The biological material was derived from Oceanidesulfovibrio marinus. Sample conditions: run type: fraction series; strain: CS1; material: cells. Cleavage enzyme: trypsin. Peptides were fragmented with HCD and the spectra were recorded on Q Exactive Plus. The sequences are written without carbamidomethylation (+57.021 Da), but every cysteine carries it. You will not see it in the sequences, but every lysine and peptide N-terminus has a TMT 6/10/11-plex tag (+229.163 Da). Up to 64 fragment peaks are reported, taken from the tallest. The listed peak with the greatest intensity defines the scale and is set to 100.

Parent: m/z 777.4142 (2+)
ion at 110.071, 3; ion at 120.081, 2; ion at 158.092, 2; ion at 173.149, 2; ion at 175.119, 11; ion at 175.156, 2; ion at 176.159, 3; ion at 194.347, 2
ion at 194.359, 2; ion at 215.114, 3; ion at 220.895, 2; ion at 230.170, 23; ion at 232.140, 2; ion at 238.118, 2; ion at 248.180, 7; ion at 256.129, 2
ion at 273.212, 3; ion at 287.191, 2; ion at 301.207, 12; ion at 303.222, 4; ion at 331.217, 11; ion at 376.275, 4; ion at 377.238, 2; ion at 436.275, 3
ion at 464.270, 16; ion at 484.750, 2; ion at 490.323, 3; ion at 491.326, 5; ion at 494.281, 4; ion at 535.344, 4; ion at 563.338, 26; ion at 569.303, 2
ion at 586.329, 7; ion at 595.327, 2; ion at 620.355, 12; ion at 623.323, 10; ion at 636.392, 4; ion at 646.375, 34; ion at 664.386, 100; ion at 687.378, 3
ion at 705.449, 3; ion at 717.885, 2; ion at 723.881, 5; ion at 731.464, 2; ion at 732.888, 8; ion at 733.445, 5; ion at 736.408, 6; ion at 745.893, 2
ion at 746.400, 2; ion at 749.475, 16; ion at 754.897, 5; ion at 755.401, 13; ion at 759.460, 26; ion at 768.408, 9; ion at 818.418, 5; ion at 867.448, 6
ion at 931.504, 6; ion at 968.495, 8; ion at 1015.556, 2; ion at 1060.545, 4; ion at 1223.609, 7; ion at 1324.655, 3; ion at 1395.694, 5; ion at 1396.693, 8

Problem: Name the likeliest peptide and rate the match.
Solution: TYEIMTPASVGR
P(correct): 0.99

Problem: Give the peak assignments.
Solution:
intact tag: 230.170
y1: 175.119
b1: 331.217
b3: 623.323
p-H2O++: 768.408
b6: 968.495
b9: 1223.609
y6: 586.329
b4: 736.408
y9: 931.504
b5: 867.448
y8: 818.418
a1: 303.222
b2: 494.281
y10: 1060.545
y7: 687.378
y2-NH3: 215.114
int(PAS-H2O): 238.118
a3: 595.327
y6-NH3: 569.303
y2: 232.140
int(PAS): 256.129
y1-NH3: 158.092

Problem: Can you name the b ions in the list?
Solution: b1, b2, b3, b4, b5, b6 and b9.

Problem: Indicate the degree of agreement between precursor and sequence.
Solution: The computed m/z is 777.4134; the error is therefore +1.0 ppm.

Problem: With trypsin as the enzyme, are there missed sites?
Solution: The peptide contains none.